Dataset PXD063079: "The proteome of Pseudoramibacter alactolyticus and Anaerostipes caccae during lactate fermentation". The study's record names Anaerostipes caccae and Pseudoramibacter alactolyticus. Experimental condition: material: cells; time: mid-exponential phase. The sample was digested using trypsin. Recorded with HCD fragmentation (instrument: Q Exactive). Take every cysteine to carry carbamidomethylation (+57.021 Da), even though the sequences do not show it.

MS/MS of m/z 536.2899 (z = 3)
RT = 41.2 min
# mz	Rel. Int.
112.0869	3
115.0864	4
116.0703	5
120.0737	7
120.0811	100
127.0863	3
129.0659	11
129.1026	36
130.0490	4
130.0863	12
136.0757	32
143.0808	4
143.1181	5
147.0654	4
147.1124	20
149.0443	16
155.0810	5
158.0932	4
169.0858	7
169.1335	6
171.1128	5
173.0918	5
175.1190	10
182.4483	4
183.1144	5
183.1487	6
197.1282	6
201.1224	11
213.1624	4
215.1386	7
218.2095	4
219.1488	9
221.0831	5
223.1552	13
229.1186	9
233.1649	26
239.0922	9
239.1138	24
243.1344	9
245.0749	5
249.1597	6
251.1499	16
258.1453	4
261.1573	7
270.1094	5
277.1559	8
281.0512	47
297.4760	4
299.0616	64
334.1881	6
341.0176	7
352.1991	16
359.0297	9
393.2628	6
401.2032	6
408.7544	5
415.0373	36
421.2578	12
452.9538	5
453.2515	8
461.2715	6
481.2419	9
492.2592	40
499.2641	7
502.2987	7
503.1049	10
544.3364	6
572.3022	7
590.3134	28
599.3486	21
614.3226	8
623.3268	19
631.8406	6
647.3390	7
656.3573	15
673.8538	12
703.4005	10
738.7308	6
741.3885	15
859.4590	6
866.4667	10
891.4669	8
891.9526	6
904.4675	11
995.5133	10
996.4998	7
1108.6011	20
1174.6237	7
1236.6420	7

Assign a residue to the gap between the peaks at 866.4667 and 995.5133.
The two peaks differ by 129.0466; this matches glutamate (E), residue mass 129.0426.

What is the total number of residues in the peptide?
13 residues in total.

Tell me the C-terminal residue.
K = lysine.

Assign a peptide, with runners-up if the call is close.
FITHLEYLENSIK (0.99)

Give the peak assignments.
{"120.0811": "immonium F", "129.1026": "y1-H2O", "130.0863": "y1-NH3", "136.0757": "immonium Y", "147.1124": "y1", "233.1649": "a2", "261.1573": "b2", "352.1991": "y6++", "461.2715": "y4", "481.2419": "internal THLE", "499.2641": "b4", "572.3022": "y5-H2O", "590.3134": "y5", "614.3226": "y10-H2O++", "623.3268": "y10++", "673.8538": "y11++", "703.4005": "y6", "741.3885": "b6", "866.4667": "y7", "904.4675": "b7", "995.5133": "y8", "1108.6011": "y9"}